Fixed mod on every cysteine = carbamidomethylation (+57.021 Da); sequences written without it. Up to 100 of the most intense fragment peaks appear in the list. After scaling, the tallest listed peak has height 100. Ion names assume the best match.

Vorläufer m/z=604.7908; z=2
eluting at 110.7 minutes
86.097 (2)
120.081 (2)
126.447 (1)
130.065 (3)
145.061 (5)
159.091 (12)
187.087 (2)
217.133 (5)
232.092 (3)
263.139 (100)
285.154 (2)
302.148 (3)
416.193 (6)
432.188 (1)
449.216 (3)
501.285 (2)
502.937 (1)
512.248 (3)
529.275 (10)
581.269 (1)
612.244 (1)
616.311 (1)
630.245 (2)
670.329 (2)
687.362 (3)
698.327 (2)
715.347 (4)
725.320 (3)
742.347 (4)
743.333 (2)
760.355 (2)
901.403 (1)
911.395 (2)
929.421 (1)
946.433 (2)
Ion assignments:
m/z 86.097: immonium L/I
m/z 120.081: immonium F
m/z 145.061: b2
m/z 159.091: immonium W
m/z 232.092: b3
m/z 263.139: y2
m/z 285.154: int GNL
m/z 302.148: int PFG
m/z 416.193: int PFGN
m/z 449.216: y3
m/z 529.275: int PFGNL
m/z 630.245: b7-NH3
m/z 742.347: b8-H2O
m/z 743.333: b8-NH3
m/z 760.355: b8
m/z 929.421: b9-NH3
m/z 946.433: b9
Plausible peptides:
  SGSPFGNLWPF, leaning, 70%
  anything else, doubtful, 30%

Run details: The sample comes from Sordaria macrospora. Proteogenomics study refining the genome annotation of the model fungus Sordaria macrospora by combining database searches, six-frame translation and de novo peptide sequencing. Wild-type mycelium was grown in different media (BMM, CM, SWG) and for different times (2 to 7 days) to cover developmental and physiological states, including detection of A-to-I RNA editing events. Sample conditions: strain: R19027 (wild type); genotype: wild type; genome: PRJNA391581; material: mycelium; time: 7 days; medium: BMM liquid medium; method: trypsin digestion, pH 8. The protein sample was treated with trypsin for digestion.